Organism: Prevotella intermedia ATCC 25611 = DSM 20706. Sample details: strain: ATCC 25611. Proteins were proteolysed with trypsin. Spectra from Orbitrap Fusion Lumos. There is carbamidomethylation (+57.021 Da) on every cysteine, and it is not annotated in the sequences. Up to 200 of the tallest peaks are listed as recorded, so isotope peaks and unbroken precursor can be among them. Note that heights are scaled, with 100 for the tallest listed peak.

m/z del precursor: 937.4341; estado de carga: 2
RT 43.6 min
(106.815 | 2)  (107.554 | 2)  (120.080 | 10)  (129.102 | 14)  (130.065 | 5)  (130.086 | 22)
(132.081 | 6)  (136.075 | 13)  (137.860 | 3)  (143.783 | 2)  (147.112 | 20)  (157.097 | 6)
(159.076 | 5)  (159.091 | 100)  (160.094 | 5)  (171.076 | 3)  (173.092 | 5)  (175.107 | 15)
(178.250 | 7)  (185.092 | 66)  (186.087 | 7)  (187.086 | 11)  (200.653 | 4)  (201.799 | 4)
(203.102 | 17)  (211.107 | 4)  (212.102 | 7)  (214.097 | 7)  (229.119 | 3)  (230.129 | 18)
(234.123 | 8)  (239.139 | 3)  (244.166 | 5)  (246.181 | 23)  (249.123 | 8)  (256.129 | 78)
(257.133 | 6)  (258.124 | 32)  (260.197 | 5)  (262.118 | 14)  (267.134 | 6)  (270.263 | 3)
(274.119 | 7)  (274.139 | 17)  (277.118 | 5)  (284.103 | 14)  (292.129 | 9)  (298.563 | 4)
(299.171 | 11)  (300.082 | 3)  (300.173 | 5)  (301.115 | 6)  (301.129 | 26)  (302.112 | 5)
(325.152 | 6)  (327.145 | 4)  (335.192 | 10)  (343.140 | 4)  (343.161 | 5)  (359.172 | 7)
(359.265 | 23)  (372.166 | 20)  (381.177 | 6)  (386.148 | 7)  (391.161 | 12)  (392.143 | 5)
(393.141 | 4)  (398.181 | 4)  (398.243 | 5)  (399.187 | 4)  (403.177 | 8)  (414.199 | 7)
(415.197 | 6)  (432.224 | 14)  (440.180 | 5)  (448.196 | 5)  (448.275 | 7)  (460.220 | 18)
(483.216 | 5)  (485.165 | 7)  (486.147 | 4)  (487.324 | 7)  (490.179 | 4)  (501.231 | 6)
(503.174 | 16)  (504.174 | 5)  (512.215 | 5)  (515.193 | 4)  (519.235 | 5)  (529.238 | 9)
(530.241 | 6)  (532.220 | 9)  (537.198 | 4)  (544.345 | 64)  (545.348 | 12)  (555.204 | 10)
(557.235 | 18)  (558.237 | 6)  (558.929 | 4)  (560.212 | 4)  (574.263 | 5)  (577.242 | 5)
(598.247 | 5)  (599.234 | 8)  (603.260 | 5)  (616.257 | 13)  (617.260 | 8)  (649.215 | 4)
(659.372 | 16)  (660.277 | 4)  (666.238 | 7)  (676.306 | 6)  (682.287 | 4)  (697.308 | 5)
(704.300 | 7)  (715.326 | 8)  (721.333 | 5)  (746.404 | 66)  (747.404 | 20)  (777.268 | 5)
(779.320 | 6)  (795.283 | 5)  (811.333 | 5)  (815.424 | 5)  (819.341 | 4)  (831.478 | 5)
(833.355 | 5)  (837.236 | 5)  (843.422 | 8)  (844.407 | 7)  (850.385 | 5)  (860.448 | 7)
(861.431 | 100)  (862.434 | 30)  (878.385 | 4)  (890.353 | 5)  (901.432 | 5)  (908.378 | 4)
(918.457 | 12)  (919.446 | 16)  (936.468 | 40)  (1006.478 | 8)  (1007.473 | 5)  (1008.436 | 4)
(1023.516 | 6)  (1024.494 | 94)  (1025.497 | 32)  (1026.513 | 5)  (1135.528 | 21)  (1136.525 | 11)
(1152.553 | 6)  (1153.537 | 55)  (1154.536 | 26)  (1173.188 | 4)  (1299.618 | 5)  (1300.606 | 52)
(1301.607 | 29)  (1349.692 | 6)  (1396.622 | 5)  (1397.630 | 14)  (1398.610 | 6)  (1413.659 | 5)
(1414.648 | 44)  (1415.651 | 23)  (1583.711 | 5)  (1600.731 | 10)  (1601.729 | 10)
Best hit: TTAWNFEYN(deam)SDGQLVK
Match probability: 99%
Alternative assignments: none
PTMs: deamidation on N9; Molecular formula: C84H120N20O29; Calculated monoisotopic mass: 1872.8530 Da; Share of listed intensity explained: 71%; Backbone bonds with an ion: 14 of 15; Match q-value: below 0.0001; Measured neutral mass: 1872.854 Da; Residues the ladder does not order: none
Annotated peaks:
imm(F): 120.080
y1-18: 129.102
y1-17: 130.086
imm(Y): 136.075
y1: 147.112
imm(W): 159.091
imm(W) isotope: 160.094
int(TA): 173.092
a2: 175.107
b2-18: 185.092
int(GQ): 186.087
b2: 203.102
int(AW-28): 230.129
int(NF-28): 234.123
y2: 246.181
int(FE-28): 249.123
b3-18: 256.129
b3-18 isotope: 257.133
int(AW): 258.124
int(NF): 262.118
b3: 274.139
int(FE): 277.118
int(GQL): 299.171
int(GQL) isotope: 300.173
int(DGQ): 301.115
int(WN): 301.129
int(TAW): 359.172
y3: 359.265
int(AWN): 372.166
int(NFE): 391.161
int(GQLV): 398.243
int(DGQL): 414.199
a4: 432.224
int(FEY): 440.180
int(WNF): 448.196
b4: 460.220
y4: 487.324
int(AWNF): 519.235
y5: 544.345
y5 isotope: 545.348
b5-17: 557.235
b5-17 isotope: 558.237
b5: 574.263
int(WNFE): 577.242
y6: 659.372
b6-17: 704.300
b6: 721.333
y7: 746.404
y7 isotope: 747.404
y8-18: 843.422
y8-17: 844.407
y8: 861.431
y8 isotope: 862.434
y9-18: 1006.478
y9-18 isotope: 1007.473
y9: 1024.494
y9 isotope: 1025.497
y10-18: 1135.528
y10-18 isotope: 1136.525
y10: 1153.537
y10 isotope: 1154.536
y11: 1300.606
y11 isotope: 1301.607
y12-17: 1397.630
y12: 1414.648
y12 isotope: 1415.651
y13-17: 1583.711
y13: 1600.731
y13 isotope: 1601.729